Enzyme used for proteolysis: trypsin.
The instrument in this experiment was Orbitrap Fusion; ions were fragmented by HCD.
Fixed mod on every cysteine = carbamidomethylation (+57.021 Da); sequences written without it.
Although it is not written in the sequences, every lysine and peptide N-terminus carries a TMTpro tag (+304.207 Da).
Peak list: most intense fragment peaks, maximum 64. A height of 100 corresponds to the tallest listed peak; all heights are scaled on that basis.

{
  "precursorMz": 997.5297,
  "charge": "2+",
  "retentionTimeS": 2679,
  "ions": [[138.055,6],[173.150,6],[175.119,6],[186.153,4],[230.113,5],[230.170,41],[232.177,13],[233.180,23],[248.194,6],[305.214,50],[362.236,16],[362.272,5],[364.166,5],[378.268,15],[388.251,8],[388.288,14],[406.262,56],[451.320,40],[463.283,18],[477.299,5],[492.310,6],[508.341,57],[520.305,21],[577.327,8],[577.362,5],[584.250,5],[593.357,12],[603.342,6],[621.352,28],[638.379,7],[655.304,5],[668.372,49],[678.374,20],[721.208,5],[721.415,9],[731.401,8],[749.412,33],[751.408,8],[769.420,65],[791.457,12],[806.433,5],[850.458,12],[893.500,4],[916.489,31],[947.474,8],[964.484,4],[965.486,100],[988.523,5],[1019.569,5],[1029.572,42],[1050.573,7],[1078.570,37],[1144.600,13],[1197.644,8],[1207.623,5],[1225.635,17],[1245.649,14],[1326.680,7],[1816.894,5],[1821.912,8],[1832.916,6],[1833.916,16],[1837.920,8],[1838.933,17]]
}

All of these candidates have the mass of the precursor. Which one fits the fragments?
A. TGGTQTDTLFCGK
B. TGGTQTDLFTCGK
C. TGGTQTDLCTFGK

(B)
Ion types: b and y; matched: 14 for A, 18 for B and 14 for C.

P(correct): 0.99
Fragment matches:
b7	965.486
y4	769.420
y2	508.341
b1	406.262
tag ion	305.214
y3	668.372
y6	1029.572
y1	451.320
b8	1078.570
b5	749.412
y5	916.489
b4	621.352
b3	520.305
b2	463.283
b9	1225.635
a1	378.268
y8	1245.649
y7	1144.600
a4	593.357
b6	850.458
a5	721.415
b7-H2O	947.474
a9	1197.644
y4-H2O	751.408
b5-H2O	731.401
a8	1050.573
b10	1326.680
b4-H2O	603.342
a3	492.310
b9-H2O	1207.623
p-H2O++	988.523
int TQ	230.113